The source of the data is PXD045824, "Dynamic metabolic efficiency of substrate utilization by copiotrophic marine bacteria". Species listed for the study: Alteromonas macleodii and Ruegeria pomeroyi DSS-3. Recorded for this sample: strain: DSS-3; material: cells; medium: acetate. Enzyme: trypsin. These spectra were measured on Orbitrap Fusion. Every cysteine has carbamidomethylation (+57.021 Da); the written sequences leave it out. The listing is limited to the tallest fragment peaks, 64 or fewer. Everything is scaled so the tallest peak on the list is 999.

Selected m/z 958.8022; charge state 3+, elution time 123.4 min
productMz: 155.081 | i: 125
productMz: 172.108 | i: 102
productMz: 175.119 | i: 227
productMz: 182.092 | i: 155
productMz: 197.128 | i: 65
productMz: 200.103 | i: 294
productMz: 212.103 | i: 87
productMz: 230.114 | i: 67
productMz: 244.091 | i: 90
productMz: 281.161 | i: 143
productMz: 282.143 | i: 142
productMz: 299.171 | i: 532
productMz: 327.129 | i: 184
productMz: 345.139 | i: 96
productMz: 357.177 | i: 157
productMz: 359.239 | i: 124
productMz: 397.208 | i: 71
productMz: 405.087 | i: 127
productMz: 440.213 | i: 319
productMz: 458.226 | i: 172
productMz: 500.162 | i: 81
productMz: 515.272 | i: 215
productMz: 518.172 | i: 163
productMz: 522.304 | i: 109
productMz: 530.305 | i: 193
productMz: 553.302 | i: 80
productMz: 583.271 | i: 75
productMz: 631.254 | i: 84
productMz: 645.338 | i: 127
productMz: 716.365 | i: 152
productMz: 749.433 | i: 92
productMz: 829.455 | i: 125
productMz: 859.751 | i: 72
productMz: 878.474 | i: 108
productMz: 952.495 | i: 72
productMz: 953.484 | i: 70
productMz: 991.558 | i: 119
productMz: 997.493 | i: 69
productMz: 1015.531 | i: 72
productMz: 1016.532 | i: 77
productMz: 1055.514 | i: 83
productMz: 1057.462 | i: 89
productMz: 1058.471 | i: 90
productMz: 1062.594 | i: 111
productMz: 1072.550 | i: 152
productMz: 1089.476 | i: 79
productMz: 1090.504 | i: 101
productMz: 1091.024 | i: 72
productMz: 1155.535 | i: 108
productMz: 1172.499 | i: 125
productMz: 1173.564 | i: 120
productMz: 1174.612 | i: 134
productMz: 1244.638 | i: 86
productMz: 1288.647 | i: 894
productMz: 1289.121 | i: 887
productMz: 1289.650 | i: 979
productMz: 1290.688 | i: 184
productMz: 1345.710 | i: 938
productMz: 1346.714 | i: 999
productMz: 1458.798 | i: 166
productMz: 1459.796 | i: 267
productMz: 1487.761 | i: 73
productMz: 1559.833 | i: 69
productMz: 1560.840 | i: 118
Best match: QAVPGLEADLAQGDTAAATGWLADQVQR with a sodium ion in place of a proton (+21.982 Da); the site is not settled (prob. 40%); alternatively anything else (prob. 60%)
Measured neutral mass: 2873.385 Da
Interpreted peaks: 175.119 is y1 | 530.305 is y4 | 645.338 is y5 | 716.365 is y6 | 829.455 is y7 | 1015.531 is y8 | 1072.550 is y9 | 1244.638 is y11 | 1487.761 is y14 | 997.493 is y19++ | 200.103 is b2 | 299.171 is b3 | 1055.514 is y9-NH3 | 182.092 is b2-H2O | 281.161 is b3-H2O | 282.143 is b3-NH3 | 172.108 is a2 | 212.103 is int(ATG-H2O) | 230.114 is int(ATG) | 397.208 is int(PGLE) | 583.271 is int(PGLEAD) | 1016.532 is y8 isotope